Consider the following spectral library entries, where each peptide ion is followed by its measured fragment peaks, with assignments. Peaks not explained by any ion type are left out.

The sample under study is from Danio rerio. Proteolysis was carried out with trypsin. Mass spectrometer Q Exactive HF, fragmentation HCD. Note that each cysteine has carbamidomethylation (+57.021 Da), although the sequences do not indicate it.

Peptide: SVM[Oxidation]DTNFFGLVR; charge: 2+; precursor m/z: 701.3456
159.113;894 = a2
175.119;1000 = y1
187.107;713 = b2
263.069;727 = M[Oxidation]D internal
444.297;527 = y4
591.362;861 = y5
738.430;534 = y6
852.469;932 = y7
953.516;543 = y8
1068.549;801 = y9
Probability correct: 99%

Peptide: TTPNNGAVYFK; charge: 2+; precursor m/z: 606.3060
147.112;167 = y1
175.108;248 = a2
203.103;278 = b2
212.103;187 = PN internal
294.185;144 = y2
457.249;198 = y3
496.746;190 = y9-NH3^2
505.259;1000 = y9^2
798.413;278 = y7
912.458;256 = y8
1009.506;393 = y9
Probability correct: 99%

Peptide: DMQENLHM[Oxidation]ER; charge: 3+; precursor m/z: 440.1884
175.119;252 = y1
219.079;1000 = a2
387.199;363 = y3-CH4SO
408.197;175 = y6^2
451.194;226 = y3
463.713;312 = y7-H2O^2
472.715;229 = y7^2
524.256;307 = y4-CH4SO
527.740;355 = y8-H2O^2
528.236;970 = y8-NH3^2
536.745;214 = y8^2
588.251;410 = y4
Probability correct: 99%